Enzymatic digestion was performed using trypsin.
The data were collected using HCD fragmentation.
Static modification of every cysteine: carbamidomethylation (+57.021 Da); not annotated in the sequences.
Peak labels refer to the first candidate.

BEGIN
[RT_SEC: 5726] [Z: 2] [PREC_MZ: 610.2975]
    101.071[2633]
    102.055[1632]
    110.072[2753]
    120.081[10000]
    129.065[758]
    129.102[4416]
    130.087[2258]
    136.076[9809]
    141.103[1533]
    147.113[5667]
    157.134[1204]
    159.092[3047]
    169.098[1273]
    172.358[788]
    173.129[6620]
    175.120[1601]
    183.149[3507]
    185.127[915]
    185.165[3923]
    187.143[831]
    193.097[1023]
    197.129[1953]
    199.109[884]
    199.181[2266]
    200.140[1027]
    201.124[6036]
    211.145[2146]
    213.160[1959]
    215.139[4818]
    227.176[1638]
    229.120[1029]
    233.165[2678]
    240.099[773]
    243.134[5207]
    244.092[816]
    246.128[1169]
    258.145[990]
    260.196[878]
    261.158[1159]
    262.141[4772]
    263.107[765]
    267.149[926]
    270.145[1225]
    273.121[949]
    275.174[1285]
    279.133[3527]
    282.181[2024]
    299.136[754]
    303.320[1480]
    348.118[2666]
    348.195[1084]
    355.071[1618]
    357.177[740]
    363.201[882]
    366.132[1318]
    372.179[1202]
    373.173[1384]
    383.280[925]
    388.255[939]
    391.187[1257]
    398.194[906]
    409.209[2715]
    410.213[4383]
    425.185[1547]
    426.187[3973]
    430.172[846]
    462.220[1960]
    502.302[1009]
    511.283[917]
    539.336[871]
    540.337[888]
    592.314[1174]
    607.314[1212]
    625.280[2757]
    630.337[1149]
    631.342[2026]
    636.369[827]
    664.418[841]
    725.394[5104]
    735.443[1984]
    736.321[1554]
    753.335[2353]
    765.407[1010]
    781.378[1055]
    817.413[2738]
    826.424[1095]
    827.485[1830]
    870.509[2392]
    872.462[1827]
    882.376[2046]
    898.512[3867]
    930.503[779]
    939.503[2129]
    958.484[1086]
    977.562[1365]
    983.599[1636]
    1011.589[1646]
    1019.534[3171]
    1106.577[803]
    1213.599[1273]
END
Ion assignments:
136.08 imm(Y)
147.11 y1
262.14 y2
129.10 y1-H2O
625.28 y5
101.07 imm(Q)
753.34 y6
130.09 y1-NH3
882.38 y7
462.22 y4
197.13 a2
102.06 imm(E)
736.32 y6-NH3
373.17 y3-H2O
391.19 y3
Rank 1: (-17.03)-QILEQYAEDK [0.99]
Elemental formula: C54H82N12O20
Precursor error: +3.0 ppm
Share of listed intensity explained: 22%
Bonds covered: 7 of 9
Neutral mass: 1218.580 Da